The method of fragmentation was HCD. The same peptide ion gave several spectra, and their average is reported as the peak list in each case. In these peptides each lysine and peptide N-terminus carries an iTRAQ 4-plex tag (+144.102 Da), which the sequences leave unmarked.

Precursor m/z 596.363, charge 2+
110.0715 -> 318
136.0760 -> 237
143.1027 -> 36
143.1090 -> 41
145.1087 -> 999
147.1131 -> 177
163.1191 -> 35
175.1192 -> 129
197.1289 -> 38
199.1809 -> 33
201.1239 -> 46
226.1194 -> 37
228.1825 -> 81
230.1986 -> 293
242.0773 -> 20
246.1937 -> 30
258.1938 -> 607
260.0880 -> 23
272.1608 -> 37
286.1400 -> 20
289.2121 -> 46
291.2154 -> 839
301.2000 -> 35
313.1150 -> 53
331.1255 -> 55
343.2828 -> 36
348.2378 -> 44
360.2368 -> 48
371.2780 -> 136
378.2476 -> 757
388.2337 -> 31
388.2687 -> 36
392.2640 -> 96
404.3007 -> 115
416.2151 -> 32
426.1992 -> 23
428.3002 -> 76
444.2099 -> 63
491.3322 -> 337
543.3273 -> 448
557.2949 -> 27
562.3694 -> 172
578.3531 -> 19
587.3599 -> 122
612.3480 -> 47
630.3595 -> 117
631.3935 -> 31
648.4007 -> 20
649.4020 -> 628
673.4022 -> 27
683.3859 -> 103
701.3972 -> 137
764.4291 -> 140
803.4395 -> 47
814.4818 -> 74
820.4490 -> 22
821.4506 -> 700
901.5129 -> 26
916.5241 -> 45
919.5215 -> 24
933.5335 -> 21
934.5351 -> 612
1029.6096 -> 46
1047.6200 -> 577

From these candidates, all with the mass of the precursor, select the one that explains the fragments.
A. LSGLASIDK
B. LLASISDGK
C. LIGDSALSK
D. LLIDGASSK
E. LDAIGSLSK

The answer is LIGDSALSK, option C. How many b and y ions does each candidate match? 5 for A, 7 for B, 16 for C, 8 for D and 9 for E.

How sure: very strong
Identified fragments:
- whole tag, 145.1087
- y1, 291.2154
- y2, 378.2476
- y7, 821.4506
- y5, 649.4020
- y8, 934.5351
- b1, 258.1938
- b4, 543.3273
- y3, 491.3322
- a1, 230.1986
- y4, 562.3694
- y6, 764.4291
- b6, 701.3972
- b2, 371.2780
- precursor-18(2+), 587.3599
- b5, 630.3595
- b6-18, 683.3859
- b3, 428.3002
- b7, 814.4818
- internal-GDSA, 331.1255
- y2-18, 360.2368
- y7-18, 803.4395
- b5-18, 612.3480
- internal-LS, 201.1239
- y8-18, 916.5241
- internal-SAL, 272.1608
- a2, 343.2828
- y5-18, 631.3935
- a6, 673.4022
- b8, 901.5129
- internal-GDS, 260.0880
- internal-IGD, 286.1400
- internal-GDS-18, 242.0773